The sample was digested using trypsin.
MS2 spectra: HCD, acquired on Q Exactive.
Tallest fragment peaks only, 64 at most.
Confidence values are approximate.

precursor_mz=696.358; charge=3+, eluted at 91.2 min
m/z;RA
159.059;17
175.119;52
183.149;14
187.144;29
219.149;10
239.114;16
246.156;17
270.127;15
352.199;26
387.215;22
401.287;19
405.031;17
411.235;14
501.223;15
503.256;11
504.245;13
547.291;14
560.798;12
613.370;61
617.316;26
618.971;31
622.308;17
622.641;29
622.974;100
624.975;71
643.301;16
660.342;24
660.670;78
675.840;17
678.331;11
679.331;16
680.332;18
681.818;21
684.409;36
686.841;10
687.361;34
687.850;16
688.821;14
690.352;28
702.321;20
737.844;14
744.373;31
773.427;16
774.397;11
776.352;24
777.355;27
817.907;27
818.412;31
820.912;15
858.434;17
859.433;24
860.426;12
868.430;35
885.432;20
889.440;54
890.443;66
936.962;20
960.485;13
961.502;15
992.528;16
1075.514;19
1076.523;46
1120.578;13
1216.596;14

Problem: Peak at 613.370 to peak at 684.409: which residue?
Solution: The separation is 71.039, consistent with alanine (A) at residue mass 71.037.

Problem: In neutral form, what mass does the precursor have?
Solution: 2086.052 Da, where the mass equals 3 times (m/z − 1.00728).

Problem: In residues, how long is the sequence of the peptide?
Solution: 20 residues.

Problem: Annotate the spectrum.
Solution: y1 +R (175.119), y3 +II (401.287), y5 +PD (613.370), y6 +A (684.409), y7^2 +H (411.235), y10 +GGG (992.528), y12 +GA (1120.578), y12^2 (560.798), y14^2 +TE (675.840), y15^2 +H (744.373), y16^2 +F (817.907), y17^2 +T (868.430), y18^2 +H (936.962), y18^3 (624.975), b3 +TIH (352.199), b14^2 (702.321), b15^2 +A (737.844), y17-H2O^2 (859.433), a2 (187.144), prec-H2O^3 (690.352), y16^2 13C (818.412)

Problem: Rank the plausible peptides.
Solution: TIHTFHTEGAGGGHAPDIIR (strong, 90%)